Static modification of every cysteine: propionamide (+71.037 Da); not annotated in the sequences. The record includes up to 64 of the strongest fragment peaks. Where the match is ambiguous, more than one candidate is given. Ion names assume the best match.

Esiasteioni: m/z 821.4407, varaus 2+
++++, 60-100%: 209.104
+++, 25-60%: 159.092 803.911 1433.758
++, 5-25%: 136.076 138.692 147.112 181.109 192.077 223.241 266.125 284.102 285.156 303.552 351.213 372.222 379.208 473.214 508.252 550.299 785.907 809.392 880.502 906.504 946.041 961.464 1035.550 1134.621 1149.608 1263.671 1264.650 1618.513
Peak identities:
y1 147.112
a2 181.109
b2 209.104
b3 266.125
a4 351.213
b4 379.208
b5 508.252
y5 550.299
y15^2 785.907
y9 906.504
b10-H2O 961.464
y10 1035.550
y11 1134.621
b12 1149.608
y12 1263.671
y14 1433.758
Peptide call: AHGLEVEATALGQAFK [fairly high, 90%]
Modifications: none; Calculated mass: 1640.8522 Da; Matched intensity: 60%; Bonds covered: 10 of 15; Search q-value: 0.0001; From protein: Haloacid dehalogenase-like hydrolase domain-containing protein 3 (HDHD3, Q5E9D6); Stretches of unproven order: A8-L11, Q13-F15

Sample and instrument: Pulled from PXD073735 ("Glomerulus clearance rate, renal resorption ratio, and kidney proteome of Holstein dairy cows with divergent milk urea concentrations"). The biological source of the sample is Bos taurus. Conditions of this sample: strain: German Holstein; material: kidney cortex and medulla; medium: total mixed ration, 15% crude protein. The proteins were cleaved with trypsin. Run on Q Exactive HF.